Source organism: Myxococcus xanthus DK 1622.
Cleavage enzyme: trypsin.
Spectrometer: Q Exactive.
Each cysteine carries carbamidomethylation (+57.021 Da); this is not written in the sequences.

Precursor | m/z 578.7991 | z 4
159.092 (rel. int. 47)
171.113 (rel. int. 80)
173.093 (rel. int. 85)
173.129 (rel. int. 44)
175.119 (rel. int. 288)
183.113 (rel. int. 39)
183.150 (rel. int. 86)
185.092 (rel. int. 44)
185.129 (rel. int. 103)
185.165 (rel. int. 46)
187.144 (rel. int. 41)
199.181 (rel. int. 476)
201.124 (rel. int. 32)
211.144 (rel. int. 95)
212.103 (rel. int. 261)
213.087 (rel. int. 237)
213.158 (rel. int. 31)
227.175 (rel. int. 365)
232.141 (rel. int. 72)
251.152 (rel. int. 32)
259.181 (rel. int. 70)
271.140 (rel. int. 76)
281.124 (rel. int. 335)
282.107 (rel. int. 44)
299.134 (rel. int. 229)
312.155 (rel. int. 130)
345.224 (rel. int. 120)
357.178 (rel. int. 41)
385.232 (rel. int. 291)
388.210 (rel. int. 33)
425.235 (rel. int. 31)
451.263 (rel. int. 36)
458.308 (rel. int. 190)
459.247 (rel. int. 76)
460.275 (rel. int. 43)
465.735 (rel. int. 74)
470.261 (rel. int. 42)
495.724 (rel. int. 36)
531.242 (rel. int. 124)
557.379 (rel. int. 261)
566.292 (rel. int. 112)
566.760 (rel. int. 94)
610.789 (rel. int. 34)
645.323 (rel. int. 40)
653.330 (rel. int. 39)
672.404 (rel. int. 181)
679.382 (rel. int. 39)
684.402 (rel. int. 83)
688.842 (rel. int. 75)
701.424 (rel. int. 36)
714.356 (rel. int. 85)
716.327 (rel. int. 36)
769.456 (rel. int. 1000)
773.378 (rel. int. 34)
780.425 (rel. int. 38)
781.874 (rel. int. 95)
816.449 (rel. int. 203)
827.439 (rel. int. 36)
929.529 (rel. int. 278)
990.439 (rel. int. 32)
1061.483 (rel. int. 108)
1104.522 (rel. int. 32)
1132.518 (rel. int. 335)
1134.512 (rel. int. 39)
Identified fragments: immonium W (159.092), LG internal (171.113), SI-28 internal (173.129), y1 (175.119), SI-18 internal (183.113), IP-28 internal (183.150), PD-28 internal (185.092), VI-28 internal (185.165), IL-28 internal (199.181), SI internal (201.124), IP internal (211.144), PN internal (212.103), PD internal (213.087), VI internal (213.158), IL internal (227.175), y2 (232.141), b2 (251.152), PNS-18 internal (281.124), PNS internal (299.134), PDV internal (312.155), y3 (345.224), y7^2 (385.232), b3 (388.210), y4 (458.308), b4 (459.247), b8^2 (495.724), b9^2 (531.242), y5 (557.379), b10^2 (566.760), b5 (645.323), y6 (672.404), y7 (769.456), b8 (990.439), b9 (1061.483), a10 (1104.522), b10 (1132.518)
Call: LHHAWTEDAAPNSIPDVILGR 99%
Mods: none; Calculated mass: 2311.1709 Da; Intensity explained: 75%; Backbone bonds with an ion: 14 of 20; Residues the ladder does not order: L1-H2, T6-D8, P11-I14